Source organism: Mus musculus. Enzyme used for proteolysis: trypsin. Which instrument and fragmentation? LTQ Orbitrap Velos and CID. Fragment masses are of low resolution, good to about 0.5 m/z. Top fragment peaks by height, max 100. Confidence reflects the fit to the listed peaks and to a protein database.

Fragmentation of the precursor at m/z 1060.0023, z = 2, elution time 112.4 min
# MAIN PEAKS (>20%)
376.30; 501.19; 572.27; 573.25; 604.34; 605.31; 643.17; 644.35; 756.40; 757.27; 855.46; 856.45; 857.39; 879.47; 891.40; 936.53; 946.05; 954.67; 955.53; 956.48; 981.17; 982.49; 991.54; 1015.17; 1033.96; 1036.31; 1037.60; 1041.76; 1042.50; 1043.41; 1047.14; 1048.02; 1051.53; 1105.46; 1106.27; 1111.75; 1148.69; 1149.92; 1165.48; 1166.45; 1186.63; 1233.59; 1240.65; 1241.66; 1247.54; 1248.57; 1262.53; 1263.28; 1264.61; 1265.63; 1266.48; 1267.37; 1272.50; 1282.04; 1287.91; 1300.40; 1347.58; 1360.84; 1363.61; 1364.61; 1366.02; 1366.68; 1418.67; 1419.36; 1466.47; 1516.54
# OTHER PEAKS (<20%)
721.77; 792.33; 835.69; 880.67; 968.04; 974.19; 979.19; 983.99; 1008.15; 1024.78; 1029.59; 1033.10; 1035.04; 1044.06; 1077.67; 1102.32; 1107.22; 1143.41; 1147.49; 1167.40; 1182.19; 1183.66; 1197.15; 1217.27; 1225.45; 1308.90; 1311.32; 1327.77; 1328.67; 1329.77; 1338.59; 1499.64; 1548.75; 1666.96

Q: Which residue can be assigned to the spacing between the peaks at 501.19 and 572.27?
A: Here the gap is 71.08, a match for alanine (A) with its residue mass of 71.04.

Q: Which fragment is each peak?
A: 376.30: y1 | 604.34: y2 | 792.33: y4 | 879.47: y5 | 936.53: y6 | 1165.48: y8 | 1264.61: y9 | 1363.61: y10 | 501.19: b4 | 572.27: b5 | 643.17: b6 | 756.40: b7 | 855.46: b8 | 1183.66: b11 | 1240.65: b12 | 1327.77: b13 | 1147.49: y8-H2O | 1247.54: y9-NH3 | 1366.68: b14-H2O | 605.31: y2 isotope | 644.35: b6 isotope | 757.27: b7 isotope | 1166.45: y8 isotope | 1328.67: b13 isotope

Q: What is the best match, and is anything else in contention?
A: (+42.01)-DDDIAALVVDNGSGMC(+125.05)K(+229.16) (very high)

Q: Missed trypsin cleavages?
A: None present.

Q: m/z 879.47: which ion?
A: The peak at m/z 879.47 is the ion y5, which here means the last 5 residues (SGMCK), charge 1+.

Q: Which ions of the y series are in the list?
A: y1, y2, y4, y5, y6, y8, y9 and y10.